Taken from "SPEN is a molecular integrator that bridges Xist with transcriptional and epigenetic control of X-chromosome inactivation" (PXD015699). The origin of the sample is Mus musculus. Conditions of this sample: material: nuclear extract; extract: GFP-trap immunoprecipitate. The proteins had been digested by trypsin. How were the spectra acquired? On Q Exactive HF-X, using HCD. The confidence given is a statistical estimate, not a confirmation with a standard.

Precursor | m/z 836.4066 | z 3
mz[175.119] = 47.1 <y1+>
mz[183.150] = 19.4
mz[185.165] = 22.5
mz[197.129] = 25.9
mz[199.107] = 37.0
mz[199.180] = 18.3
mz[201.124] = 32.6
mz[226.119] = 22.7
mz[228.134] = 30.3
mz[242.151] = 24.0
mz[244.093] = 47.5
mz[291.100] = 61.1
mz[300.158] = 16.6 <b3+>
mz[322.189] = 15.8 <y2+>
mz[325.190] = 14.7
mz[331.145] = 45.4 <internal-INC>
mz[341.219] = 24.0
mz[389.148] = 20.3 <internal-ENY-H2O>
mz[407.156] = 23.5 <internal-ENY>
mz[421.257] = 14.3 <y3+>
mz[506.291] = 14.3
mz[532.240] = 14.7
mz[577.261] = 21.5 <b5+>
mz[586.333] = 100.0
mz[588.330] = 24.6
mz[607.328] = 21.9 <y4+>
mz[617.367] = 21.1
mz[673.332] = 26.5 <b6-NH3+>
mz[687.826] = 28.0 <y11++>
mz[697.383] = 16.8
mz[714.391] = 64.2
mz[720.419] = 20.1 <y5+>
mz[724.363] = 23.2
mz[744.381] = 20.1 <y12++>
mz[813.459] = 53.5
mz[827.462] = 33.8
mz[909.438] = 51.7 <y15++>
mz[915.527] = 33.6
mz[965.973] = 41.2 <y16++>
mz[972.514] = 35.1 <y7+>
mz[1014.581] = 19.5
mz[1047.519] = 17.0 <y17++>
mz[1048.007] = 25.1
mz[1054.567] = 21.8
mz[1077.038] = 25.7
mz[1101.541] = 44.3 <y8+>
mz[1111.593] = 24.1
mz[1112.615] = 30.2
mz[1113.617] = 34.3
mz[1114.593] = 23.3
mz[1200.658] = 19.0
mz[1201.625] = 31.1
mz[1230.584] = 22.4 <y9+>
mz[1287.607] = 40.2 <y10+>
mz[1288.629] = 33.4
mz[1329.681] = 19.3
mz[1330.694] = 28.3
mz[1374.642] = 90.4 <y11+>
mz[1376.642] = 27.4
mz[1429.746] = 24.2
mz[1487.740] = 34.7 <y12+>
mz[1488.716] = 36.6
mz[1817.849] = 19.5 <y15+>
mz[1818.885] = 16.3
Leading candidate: AVENYINCLLSGEEHDLWVFR
Match probability: 99%
Modifications: none
Molecular formula: C113H167N29O34S
Calculated mass: 2506.1951 Da
Precursor error: +1.1 ppm
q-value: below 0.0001
From protein: Serine-protein kinase ATM (Atm, Q62388)
Observed mass: 2506.198 Da